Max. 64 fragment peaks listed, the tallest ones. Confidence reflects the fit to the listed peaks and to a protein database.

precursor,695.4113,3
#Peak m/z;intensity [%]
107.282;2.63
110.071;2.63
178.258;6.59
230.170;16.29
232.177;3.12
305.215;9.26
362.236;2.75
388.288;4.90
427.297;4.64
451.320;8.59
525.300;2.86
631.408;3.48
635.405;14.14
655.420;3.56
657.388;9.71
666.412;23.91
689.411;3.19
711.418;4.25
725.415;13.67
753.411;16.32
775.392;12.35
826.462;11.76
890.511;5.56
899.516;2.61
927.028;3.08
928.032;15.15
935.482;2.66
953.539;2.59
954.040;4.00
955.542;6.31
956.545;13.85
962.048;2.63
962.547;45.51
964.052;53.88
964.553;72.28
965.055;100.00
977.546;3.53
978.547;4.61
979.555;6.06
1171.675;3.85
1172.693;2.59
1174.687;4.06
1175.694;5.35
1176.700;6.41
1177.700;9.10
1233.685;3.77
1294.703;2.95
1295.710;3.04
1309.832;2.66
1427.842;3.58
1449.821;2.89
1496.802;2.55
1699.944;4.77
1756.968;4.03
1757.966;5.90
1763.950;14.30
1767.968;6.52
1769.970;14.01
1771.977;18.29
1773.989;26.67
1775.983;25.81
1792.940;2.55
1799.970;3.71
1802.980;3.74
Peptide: [+304.2071]-GYLDK[+304.2071]LEPSK[+304.2071], carrying a sodium ion in place of a proton (+21.982 Da) at an undetermined site, 40%
Explained peaks:
ion	m/z
cleaved tag	305.215
b1	362.236
y1	451.320
b2	525.300
y3	635.405
y6(2+)	655.420
prec-18(3+)	689.411
b7(2+)	725.415
b4	775.392
y6	1309.832
b7	1449.821

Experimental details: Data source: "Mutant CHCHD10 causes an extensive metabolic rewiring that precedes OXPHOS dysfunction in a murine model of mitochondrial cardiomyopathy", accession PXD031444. Derived from Mus musculus. Recorded for this sample: material: heart. Enzyme: trypsin. Fragmentation was carried out by HCD, with Orbitrap Fusion Lumos as the instrument.